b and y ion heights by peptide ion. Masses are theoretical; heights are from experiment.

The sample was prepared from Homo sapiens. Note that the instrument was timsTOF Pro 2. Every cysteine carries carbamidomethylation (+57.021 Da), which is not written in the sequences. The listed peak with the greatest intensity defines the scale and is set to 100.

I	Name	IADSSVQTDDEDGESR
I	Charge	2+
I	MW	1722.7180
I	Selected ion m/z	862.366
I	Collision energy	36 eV
mass/charge Abund ion
474.219 100 b5
692.285 95 y6
573.288 89 b6
300.155 85 b3
1151.445 85 y10
917.421 70 b9
701.346 65 b7
262.151 64 y2
922.338 59 y8
1250.513 39 y11
802.394 21 b8
1023.386 15 y9
//

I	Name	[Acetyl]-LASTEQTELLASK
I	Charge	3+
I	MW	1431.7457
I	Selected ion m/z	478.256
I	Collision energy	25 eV
mass/charge Abund ion
418.266 100 y4
531.350 81 y5
305.182 67 y3
1015.494 67 b9
415.219 63 b4
902.410 34 b8
//

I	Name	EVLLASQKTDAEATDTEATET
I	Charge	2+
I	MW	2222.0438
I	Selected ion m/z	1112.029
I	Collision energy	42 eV
mass/charge Abund ion
550.235 100 y5
421.193 93 y4
766.310 86 y7
938.395 82 y9
970.557 77 b9
651.283 64 y6
867.358 61 y8
526.324 57 b5
455.286 53 b4
741.414 50 b7
1356.701 36 b13
1067.438 34 y10
1572.775 16 b15
1285.663 14 b12
//

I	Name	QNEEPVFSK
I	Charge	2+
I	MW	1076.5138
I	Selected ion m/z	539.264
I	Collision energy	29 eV
mass/charge Abund ion
577.334 100 y5
706.377 41 y6
697.315 36 b6
480.282 34 y4
835.420 30 y7
949.463 22 y8
234.145 22 y2
243.109 21 b2
381.213 11 y3
372.151 9 b3
//

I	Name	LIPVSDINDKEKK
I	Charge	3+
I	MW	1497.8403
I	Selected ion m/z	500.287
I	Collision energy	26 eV
mass/charge Abund ion
636.843 100 y11 2+
538.783 15 y9 2+
761.415 13 y6
588.317 13 y10 2+
1076.558 12 y9
612.827 11 b11 2+
437.753 10 y7 2+
874.499 9 y7
1175.627 9 y10
275.208 8 y2
647.372 8 y5
404.250 7 y3
227.175 7 b2
532.345 6 y4
989.526 6 y8
693.385 2 y12 2+
//

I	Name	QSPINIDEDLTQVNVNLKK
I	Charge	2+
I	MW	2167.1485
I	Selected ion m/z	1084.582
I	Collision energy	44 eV
mass/charge Abund ion
1226.590 100 b11
502.335 97 y4
715.446 78 y6
426.235 76 b4
1012.458 75 b9
814.515 73 y7
1043.621 72 y9
1156.705 67 y10
1400.774 66 y12
942.573 34 y8
540.278 16 b5
653.362 15 b6
//

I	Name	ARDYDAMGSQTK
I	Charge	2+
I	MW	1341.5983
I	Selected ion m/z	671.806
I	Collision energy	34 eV
mass/charge Abund ion
621.263 100 b5
248.160 39 y2
1095.452 35 b10
837.377 30 y8
967.394 28 b9
376.219 22 y3
880.362 21 b8
651.313 21 y6
463.251 20 y4
692.300 18 b6
520.273 17 y5
823.340 14 b7
1115.467 11 y10
1196.500 10 b11
722.350 8 y7
//

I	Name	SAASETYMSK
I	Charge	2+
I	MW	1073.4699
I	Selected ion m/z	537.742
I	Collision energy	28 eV
mass/charge Abund ion
845.371 100 y7
916.408 96 y8
629.296 41 y5
758.339 28 y6
365.185 24 y3
446.188 20 b5
234.145 19 y2
987.445 19 y9
230.114 18 b3
317.146 13 b4
547.236 12 b6
528.249 12 y4
//

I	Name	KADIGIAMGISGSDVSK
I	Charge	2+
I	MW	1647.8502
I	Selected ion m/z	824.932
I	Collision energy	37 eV
mass/charge Abund ion
485.272 100 b5
679.326 98 y7
598.356 50 b6
1316.651 48 b14
1415.720 44 b15
669.393 34 b7
970.539 33 b10
980.472 23 y10
1164.593 23 y12
1051.509 11 y11
800.433 10 b8
//

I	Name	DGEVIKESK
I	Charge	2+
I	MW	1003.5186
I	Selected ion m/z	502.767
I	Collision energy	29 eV
mass/charge Abund ion
604.366 100 y5
703.435 67 y6
302.098 59 b3
491.282 50 y4
401.167 34 b4
832.477 31 y7
771.388 25 b7
363.187 16 y3
234.145 14 y2
858.420 9 b8
889.499 6 y8
642.346 6 b6
514.251 5 b5
//